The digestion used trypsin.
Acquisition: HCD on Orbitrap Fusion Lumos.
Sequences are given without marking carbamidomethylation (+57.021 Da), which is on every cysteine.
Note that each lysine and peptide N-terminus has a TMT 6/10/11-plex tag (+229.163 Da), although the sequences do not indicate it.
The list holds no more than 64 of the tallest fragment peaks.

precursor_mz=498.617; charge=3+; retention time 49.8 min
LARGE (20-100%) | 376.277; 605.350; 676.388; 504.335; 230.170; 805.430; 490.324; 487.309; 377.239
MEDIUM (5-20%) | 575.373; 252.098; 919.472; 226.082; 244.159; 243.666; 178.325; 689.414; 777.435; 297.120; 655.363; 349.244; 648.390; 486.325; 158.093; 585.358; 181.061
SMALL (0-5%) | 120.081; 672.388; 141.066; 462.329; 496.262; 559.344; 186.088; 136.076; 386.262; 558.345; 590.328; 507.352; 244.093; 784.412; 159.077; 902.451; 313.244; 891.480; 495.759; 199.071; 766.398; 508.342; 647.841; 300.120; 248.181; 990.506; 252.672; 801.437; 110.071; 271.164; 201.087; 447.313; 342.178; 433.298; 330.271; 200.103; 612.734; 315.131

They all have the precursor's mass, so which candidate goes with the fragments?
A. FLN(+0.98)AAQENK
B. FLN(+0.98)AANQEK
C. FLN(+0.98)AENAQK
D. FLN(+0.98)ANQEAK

Candidate C. b and y ion matches: 5 for A, 5 for B, 12 for C and 6 for D.

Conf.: firm
Assigned peaks: 376.277 is y1; 504.335 is y2; 252.672 is y2++; 575.373 is y3; 689.414 is y4; 377.239 is b1; 490.324 is b2; 605.350 is b3; 676.388 is b4; 805.430 is b5; 919.472 is b6; 990.506 is b7; 486.325 is y2-H2O; 487.309 is y2-NH3; 244.159 is y2-NH3++; 558.345 is y3-NH3; 672.388 is y4-NH3; 801.437 is y5-NH3; 902.451 is b6-NH3; 349.244 is a1; 462.329 is a2; 648.390 is a4; 777.435 is a5; 891.480 is a6; 158.093 is internal-NA-CO; 186.088 is internal-NA; 200.103 is internal-AQ; 201.087 is internal-AE; 226.082 is internal-EN-H2O; 244.093 is internal-EN; 297.120 is internal-AEN-H2O; 315.131 is internal-AEN; 120.081 is immonium F; 230.170 is whole tag